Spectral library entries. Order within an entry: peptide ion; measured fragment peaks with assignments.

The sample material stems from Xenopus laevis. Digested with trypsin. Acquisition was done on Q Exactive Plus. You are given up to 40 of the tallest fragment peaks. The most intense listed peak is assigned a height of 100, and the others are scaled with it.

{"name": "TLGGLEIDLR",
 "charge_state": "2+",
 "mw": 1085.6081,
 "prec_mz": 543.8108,
 "mz": [187.144, 872.484, 288.203, 86.097, 215.139, 347.850, 187.109, 133.086, 645.358, 89.060, 365.860, 175.119, 101.071, 391.233, 815.456, 516.313, 147.113, 143.118, 99.044, 403.229, 177.112, 357.178, 495.132, 758.434, 228.135, 111.044, 329.181, 87.045, 217.133, 271.178],
 "intensity": [100, 58, 33, 19, 15, 13, 11, 10, 9, 8, 7, 7, 7, 7, 5, 4, 4, 3, 2, 2, 2, 2, 2, 2, 2, 2, 2, 2, 1, 1],
 "assignment": ["a2", "y8", "y2", "imm(L/I)", "b2", "", "", "", "y5", "", "", "y1", "", "", "y7", "y4", "", "", "", "y3", "", "internal-GGLE", "", "y6", "internal-LGG", "", "b4", "", "", "y2-NH3"]}
Confidence in the match: almost certain, 99%

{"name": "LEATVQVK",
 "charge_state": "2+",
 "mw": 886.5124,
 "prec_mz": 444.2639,
 "mz": [86.097, 215.139, 645.391, 243.133, 359.028, 228.134, 774.432, 374.239, 102.055, 246.181, 400.218, 473.307, 574.354, 357.211, 254.149, 356.228, 72.081, 329.181, 147.112, 756.421, 101.071, 197.128, 173.092, 73.047, 627.382, 383.191, 345.853, 289.186, 91.058, 341.016, 129.102, 149.045, 481.276, 382.206, 499.287, 302.133, 265.888, 167.055, 84.045, 284.123],
 "intensity": [100, 50, 28, 24, 12, 10, 10, 8, 8, 8, 7, 7, 6, 6, 6, 6, 4, 4, 4, 3, 3, 3, 3, 3, 3, 3, 2, 2, 2, 2, 2, 2, 2, 2, 2, 2, 2, 2, 2, 2],
 "assignment": ["imm(L/I)", "a2", "y6", "b2", "", "internal-VQ", "y7", "y3", "imm(E)", "y2", "internal-ATVQ", "y4", "y5", "y3-NH3", "", "y3-H2O", "imm(V)", "internal-TVQ", "y1", "y7-H2O", "imm(Q)", "", "internal-AT", "", "y6-H2O", "", "", "", "", "", "y1-H2O", "", "", "", "", "internal-EAT", "", "", "imm(E-H2O)", "internal-EAT-H2O"]}
Confidence in the match: almost certain, 99%

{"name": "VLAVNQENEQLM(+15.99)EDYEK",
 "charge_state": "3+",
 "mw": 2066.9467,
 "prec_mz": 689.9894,
 "mz": [185.164, 213.159, 284.196, 830.321, 943.404, 683.286, 439.218, 766.324, 243.108, 372.153, 879.416, 147.113, 554.250, 226.083, 258.146, 355.123, 143.117, 244.092, 383.264, 615.237, 1054.447, 754.413, 276.154, 355.270, 285.155, 1071.465, 1314.544, 990.438, 171.112, 665.275, 277.085, 258.105, 625.365, 497.307, 542.255, 483.184, 240.097, 414.832, 997.490, 159.091],
 "intensity": [100, 83, 49, 47, 39, 33, 30, 29, 29, 25, 24, 23, 19, 16, 16, 14, 13, 12, 12, 12, 11, 11, 11, 10, 10, 9, 9, 9, 9, 8, 8, 7, 5, 5, 5, 5, 5, 5, 5, 4],
 "assignment": ["a2", "b2", "b3", "y6", "y7", "y5", "y3", "y6-CH4SO", "internal-NQ", "internal-NQE", "", "y1", "y4", "internal-EN-H2O", "y2-H2O", "", "internal-AV-CO", "internal-EN", "b4", "", "", "b7", "y2", "a4", "internal-AVN", "y8", "y10", "", "internal-AV", "y5-H2O", "internal-M(+15.99)E", "internal-QE", "b6", "b5", "", "", "internal-QE-H2O", "", "b9", ""]}
Confidence in the match: almost certain, 99%

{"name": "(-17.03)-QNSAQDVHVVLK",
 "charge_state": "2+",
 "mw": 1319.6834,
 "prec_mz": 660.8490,
 "mz": [295.102, 226.080, 147.112, 809.476, 366.140, 313.113, 359.264, 260.195, 209.055, 937.548, 130.086, 458.336, 595.391, 129.102, 464.927, 336.204, 863.361, 110.071, 938.536],
 "intensity": [100, 98, 73, 60, 56, 55, 53, 52, 33, 29, 24, 24, 23, 22, 22, 21, 20, 20, 19],
 "assignment": ["b3-H2O", "b2", "y1", "y7", "b4-H2O", "b3", "y3", "y2", "b2-NH3", "y8", "y1-NH3", "y4", "y5", "y1-H2O", "", "internal-VHV", "b8", "imm(H)", ""]}
Confidence in the match: almost certain, 99%